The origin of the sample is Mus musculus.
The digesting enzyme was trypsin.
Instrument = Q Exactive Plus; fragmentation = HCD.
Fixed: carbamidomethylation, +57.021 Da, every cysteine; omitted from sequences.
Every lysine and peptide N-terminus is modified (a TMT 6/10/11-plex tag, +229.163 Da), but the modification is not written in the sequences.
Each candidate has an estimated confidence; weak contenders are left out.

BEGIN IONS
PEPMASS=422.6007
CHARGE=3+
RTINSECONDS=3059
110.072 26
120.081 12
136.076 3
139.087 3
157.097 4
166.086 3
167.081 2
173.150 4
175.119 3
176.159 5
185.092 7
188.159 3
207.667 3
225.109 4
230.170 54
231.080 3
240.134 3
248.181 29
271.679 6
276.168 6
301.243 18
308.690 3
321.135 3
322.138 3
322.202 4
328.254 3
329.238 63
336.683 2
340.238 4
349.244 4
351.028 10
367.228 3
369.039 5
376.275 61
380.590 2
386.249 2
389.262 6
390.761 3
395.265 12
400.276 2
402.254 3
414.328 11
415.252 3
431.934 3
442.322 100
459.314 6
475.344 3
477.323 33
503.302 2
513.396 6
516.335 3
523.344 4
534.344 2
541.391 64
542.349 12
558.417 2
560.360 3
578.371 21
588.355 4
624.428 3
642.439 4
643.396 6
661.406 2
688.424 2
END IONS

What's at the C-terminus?
The residue is lysine (K).

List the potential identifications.
  VIVM[+15.9949]TTK	confident, 99%

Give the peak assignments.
[(376.28, "y1"), (477.32, "y2"), (578.37, "y3"), (329.24, "b1"), (442.32, "b2"), (541.39, "b3"), (688.42, "b4"), (459.31, "y2-H2O"), (560.36, "y3-H2O"), (661.41, "y4-CH4SO"), (624.43, "b4-CH4SO"), (301.24, "a1"), (414.33, "a2"), (513.40, "a3"), (230.17, "cleaved tag")]